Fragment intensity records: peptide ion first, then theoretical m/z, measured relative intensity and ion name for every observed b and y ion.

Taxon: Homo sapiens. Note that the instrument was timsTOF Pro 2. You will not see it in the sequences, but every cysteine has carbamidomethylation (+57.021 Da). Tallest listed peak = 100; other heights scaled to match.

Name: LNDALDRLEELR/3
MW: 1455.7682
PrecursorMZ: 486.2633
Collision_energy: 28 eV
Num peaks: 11
288.203 68 y2
343.161 74 b3
408.240 79 y6²⁺
417.246 6 y3
465.754 67 y7²⁺
522.296 100 y8²⁺
546.288 32 y4
557.814 85 y9²⁺
615.328 93 y10²⁺
659.372 44 y5
672.349 66 y11²⁺

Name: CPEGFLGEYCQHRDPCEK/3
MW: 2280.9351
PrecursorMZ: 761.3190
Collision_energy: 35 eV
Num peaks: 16
387.133 40 b3
436.186 19 y3
533.239 22 y4
535.246 25 y8²⁺
696.793 22 y10²⁺
704.307 22 b6
761.314 100 y11²⁺
761.329 41 b7
789.825 42 y12²⁺
804.367 21 y6
846.367 21 y13²⁺
919.901 30 y14²⁺
948.412 17 y15²⁺
1003.901 26 b16²⁺
1061.459 21 y17²⁺
1341.524 19 b11

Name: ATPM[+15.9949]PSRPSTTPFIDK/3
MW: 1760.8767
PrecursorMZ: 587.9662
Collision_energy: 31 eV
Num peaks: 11
262.140 55 y2
375.224 44 y3
522.292 34 y4
619.345 24 y5
673.359 100 y12²⁺
720.393 37 y6
746.877 51 y13²⁺
795.403 81 y14²⁺
808.393 4 b15²⁺
908.472 55 y8
1345.711 37 y12

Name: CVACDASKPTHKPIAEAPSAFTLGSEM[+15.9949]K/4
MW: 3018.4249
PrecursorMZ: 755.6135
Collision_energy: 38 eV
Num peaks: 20
260.106 91 b2
294.148 51 y2
331.143 66 b3
510.223 78 y4
567.244 100 y5
592.287 87 y11²⁺
680.328 41 y6
692.327 75 y13²⁺
764.270 22 b7
781.376 96 y7
783.382 79 b14²⁺
883.422 54 b16²⁺
896.961 91 y17²⁺
918.940 80 b17²⁺
928.444 44 y8
999.482 19 y9
1046.501 60 b20²⁺
1086.514 53 y10
1120.035 12 b21²⁺
1183.566 44 y11

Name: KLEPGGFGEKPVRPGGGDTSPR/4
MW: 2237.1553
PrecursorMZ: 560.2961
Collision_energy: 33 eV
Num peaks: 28
242.186 16 b2
272.172 17 y2
359.204 10 y3
371.229 42 b3
422.201 25 y9²⁺
460.251 14 y4
500.252 28 y10²⁺
522.280 24 b10²⁺
525.303 22 b5
549.786 12 y11²⁺
582.325 18 b6
598.313 100 y12²⁺
632.300 17 y6
662.360 29 y13²⁺
689.321 15 y7
726.881 20 y14²⁺
729.393 15 b7
746.343 9 y8
755.392 33 y15²⁺
786.414 15 b8
828.926 26 y16²⁺
843.396 21 y9
857.437 34 y17²⁺
885.948 13 y18²⁺
915.457 12 b9
934.474 11 y19²⁺
1032.529 15 b21²⁺
1043.552 11 b10

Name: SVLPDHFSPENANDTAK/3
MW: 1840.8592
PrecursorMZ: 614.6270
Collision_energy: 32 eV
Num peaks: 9
319.198 93 y3
619.305 72 y6
733.348 100 y7
771.845 82 y14²⁺
828.387 82 y15²⁺
862.390 72 y8
883.431 65 b8
1193.543 73 y11
1330.602 48 y12

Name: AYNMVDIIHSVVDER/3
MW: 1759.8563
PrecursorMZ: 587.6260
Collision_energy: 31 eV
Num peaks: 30
235.108 15 b2
304.162 59 y2
349.151 27 b3
419.188 13 y3
421.212 25 y7²⁺
477.754 21 y8²⁺
480.191 13 b4
518.257 18 y4
529.260 4 b9²⁺
534.296 14 y9²⁺
572.776 5 b10²⁺
579.260 4 b5
591.809 57 y10²⁺
617.325 18 y5
622.311 3 b11²⁺
641.344 56 y11²⁺
694.286 2 b6
704.357 75 y6
706.864 63 y12²⁺
763.885 100 y13²⁺
807.371 2 b7
841.416 92 y7
845.417 11 y14²⁺
954.500 30 y8
1057.514 2 b9
1067.584 7 y9
1182.611 13 y10
1243.614 2 b11
1281.680 5 y11
1412.720 2 y12